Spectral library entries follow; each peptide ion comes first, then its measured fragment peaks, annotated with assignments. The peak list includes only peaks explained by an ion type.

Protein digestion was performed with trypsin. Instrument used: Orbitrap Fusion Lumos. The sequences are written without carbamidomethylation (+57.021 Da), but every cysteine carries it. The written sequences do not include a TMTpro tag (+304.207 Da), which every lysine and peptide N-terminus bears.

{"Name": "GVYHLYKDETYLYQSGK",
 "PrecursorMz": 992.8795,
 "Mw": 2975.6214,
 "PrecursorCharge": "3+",
 "productMz": [305.214, 362.235, 451.319, 461.304, 508.340, 595.373, 624.369, 706.401, 723.432, 733.434, 761.424, 792.954, 793.455, 874.508, 886.495, 999.578],
 "I": [37, 36, 36, 55, 73, 100, 57, 29, 59, 23, 62, 41, 55, 49, 95, 27],
 "assignment": ["tag ion", "b1", "y1", "b2", "y2", "y3", "b3", "y4-NH3", "y4", "a4", "b4", "b8++", "b8++ isotope", "b5", "y5", "y6"]}
Match confidence: 0.99

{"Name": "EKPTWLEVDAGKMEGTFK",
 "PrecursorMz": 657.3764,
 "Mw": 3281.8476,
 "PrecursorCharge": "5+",
 "productMz": [120.081, 159.091, 261.089, 299.697, 305.213, 433.782, 451.319, 490.329, 523.827, 532.832, 561.368, 598.387, 625.872, 676.394, 682.414, 746.934, 753.433, 756.453, 788.953, 837.461, 846.465, 853.982, 885.500, 896.001, 960.519, 1016.533],
 "I": [6, 18, 4, 5, 12, 41, 39, 9, 20, 78, 7, 27, 100, 13, 49, 92, 21, 36, 12, 6, 25, 13, 9, 11, 5, 5],
 "assignment": ["imm F", "imm W", "internal ME", "y2++", "tag ion", "b2++", "y1", "internal GK", "b4-H2O++", "b4++", "internal AGK", "y2", "b5++", "internal DAGK", "b6++", "b7++", "y8++", "y4", "y9++", "y10-H2O++", "y10++", "b9++", "y5", "y11++", "y12++", "y6"]}
Match confidence: 0.99

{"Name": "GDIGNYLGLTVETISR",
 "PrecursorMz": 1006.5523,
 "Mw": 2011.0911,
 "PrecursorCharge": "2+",
 "productMz": [175.118, 245.125, 362.236, 476.283, 477.260, 590.344, 761.410, 805.444, 918.532, 924.476, 975.544, 997.549, 998.040, 1037.562, 1088.629, 1094.577, 1251.691, 1422.752, 1535.840],
 "I": [17, 16, 26, 31, 96, 22, 29, 30, 17, 34, 44, 29, 45, 40, 37, 17, 26, 29, 100],
 "assignment": ["y1", "y2-NH3", "b1", "y4", "b2", "b3", "b5", "y7", "y8", "b6", "y9", "precursor-H2O++", "precursor-NH3++", "b7", "y10", "b8", "y11", "y13", "y14"]}
Match confidence: 0.99

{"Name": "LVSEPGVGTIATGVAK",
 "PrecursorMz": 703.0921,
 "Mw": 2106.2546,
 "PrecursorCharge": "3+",
 "productMz": [254.149, 305.214, 418.298, 451.319, 517.365, 522.355, 604.399, 621.424, 678.445, 715.430, 733.440, 779.493, 850.530, 887.514, 986.581, 1043.605, 1126.640, 1144.649],
 "I": [9, 9, 13, 56, 18, 74, 12, 17, 34, 11, 100, 24, 22, 40, 21, 7, 20, 13],
 "assignment": ["internal PGV", "tag ion", "b1", "y1", "b2", "y2", "b3", "y3", "y4", "b4-H2O", "b4", "y5", "y6", "b6", "b7", "b8", "b9-H2O", "b9"]}
Match confidence: 0.99

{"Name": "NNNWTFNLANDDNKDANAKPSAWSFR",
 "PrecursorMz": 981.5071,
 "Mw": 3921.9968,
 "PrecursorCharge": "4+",
 "productMz": [159.091, 305.213, 419.257, 533.301, 595.296, 647.341, 734.408, 769.920, 772.416, 833.419, 850.417, 934.466, 977.250, 977.499, 977.748, 1100.599, 1101.105, 1193.085, 1193.589, 1195.581, 1308.178, 1308.672],
 "I": [19, 17, 15, 18, 15, 77, 30, 51, 17, 40, 100, 35, 30, 81, 56, 15, 23, 15, 23, 19, 20, 57],
 "assignment": ["imm W", "tag ion", "b1", "b2", "y4", "b3", "y10++", "y11++", "y15+++", "b4", "y7", "b5", "precursor-NH3++++", "precursor-NH3++++ isotope", "precursor-NH3++++ 2nd isotope", "y14++", "y14++ isotope", "b15++", "b15++ isotope", "b7", "y18++", "b8"]}
Match confidence: 0.99

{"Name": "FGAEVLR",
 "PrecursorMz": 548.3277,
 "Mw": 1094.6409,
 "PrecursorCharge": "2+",
 "productMz": [175.119, 271.177, 305.214, 387.271, 452.283, 509.303, 580.340, 644.374, 709.383, 808.452],
 "I": [55, 16, 32, 39, 13, 10, 29, 16, 100, 52],
 "assignment": ["y1", "y2-NH3", "tag ion", "y3", "b1", "b2", "b3", "y6", "b4", "b5"]}
Match confidence: 0.99